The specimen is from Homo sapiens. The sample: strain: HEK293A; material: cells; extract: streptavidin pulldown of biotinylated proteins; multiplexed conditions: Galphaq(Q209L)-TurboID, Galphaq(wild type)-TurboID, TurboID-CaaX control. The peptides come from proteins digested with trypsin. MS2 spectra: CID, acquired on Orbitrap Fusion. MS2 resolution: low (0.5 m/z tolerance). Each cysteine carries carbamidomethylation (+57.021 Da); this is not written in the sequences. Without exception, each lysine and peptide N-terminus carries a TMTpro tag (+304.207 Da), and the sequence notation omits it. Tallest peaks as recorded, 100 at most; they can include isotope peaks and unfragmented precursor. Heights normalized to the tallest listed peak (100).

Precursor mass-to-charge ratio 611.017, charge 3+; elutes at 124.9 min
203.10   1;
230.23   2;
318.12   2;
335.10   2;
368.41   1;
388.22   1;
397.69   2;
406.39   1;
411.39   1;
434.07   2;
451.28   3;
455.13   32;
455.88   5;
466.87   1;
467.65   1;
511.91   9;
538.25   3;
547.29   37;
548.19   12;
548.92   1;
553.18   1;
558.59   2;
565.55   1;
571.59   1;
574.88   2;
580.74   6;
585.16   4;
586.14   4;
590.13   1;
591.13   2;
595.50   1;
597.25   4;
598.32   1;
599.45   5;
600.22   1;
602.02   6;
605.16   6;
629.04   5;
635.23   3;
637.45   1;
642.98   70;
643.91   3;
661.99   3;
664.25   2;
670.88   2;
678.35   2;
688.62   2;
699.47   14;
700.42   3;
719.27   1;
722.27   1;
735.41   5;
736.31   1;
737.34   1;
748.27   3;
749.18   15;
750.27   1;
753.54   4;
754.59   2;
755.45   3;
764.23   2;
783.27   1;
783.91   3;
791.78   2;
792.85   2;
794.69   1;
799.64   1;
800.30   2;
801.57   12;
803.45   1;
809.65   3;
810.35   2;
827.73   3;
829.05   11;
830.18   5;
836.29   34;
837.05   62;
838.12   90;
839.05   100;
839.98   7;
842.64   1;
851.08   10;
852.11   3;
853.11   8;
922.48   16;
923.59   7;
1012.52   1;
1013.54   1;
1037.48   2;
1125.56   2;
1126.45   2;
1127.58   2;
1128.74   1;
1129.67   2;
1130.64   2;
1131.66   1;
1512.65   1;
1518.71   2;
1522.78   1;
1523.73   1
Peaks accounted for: 318.12 y2-NH3, 455.13 b3++, 511.91 b4++, 547.29 y4, 548.19 y4 13C, 605.16 prec-H2O+++, 642.98 b6++, 699.47 b7++, 735.41 y9++, 749.18 b8++, 829.05 b9++, 922.48 y7, 923.59 y7 13C, 1037.48 y8
Hits: {"GKDLFDLVCR": 0.99}
Monoisotopic mass: 1830.0319 Da | Intensity explained: 33% | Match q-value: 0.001 | Protein: Merlin (NF2, P35240) | Protein positions: 43-52 | Organism: Homo sapiens | Residues the ladder does not order: F5-D6